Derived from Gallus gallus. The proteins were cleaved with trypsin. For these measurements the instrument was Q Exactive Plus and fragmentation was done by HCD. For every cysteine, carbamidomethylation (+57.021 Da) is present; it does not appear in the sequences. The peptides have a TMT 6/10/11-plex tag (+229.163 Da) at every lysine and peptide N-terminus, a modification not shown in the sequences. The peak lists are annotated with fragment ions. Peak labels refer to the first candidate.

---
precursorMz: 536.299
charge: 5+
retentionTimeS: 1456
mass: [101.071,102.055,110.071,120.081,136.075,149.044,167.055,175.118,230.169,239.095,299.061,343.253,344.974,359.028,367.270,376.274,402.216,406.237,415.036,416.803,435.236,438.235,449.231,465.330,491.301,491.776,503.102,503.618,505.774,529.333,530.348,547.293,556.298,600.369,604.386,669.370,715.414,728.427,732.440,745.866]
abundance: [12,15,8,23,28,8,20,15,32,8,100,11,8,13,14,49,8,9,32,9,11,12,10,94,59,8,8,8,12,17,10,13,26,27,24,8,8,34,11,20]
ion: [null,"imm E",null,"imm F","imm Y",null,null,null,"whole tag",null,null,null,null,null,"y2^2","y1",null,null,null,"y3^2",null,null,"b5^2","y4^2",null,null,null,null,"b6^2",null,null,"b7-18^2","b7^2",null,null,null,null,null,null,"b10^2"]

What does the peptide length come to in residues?
The peptide is 16 residues long.

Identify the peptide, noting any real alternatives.
RGFCFITYTDEEPVKK, 99%

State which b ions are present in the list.
b5, b6, b7 and b10.

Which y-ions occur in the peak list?
y1, y2, y3 and y4.